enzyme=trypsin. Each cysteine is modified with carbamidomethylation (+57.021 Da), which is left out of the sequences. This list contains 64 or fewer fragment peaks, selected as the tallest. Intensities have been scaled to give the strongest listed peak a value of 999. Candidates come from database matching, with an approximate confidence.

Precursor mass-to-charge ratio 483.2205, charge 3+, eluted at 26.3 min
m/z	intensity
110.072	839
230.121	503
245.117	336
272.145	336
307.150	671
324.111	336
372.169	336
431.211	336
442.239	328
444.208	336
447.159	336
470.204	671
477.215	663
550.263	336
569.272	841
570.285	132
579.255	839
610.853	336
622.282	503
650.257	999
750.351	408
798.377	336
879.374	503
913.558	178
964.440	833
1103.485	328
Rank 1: DRCFATQVYCK (99%)
Elemental formula: C61H94N18O19S2
Calculated mass: 1446.6384 Da
Error: +0.9 ppm
Explained intensity: 52%
Backbone bonds with an ion: 6 of 10
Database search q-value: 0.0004
Residues whose order the peaks leave open: D1-R2, C3-F4, T6-Q7, C10-K11
What each peak is:
110.072	839	none
230.121	503	none
245.117	336	none
272.145	336	b2
307.150	671	y2
324.111	336	none
372.169	336	none
431.211	336	none
442.239	328	none
444.208	336	none
447.159	336	none
470.204	671	y3
477.215	663	precursor-H2O³⁺
550.263	336	none
569.272	841	y4
570.285	132	y4 M+1
579.255	839	b4
610.853	336	none
622.282	503	a5
650.257	999	b5
750.351	408	none
798.377	336	y6
879.374	503	b7
913.558	178	none
964.440	833	none
1103.485	328	none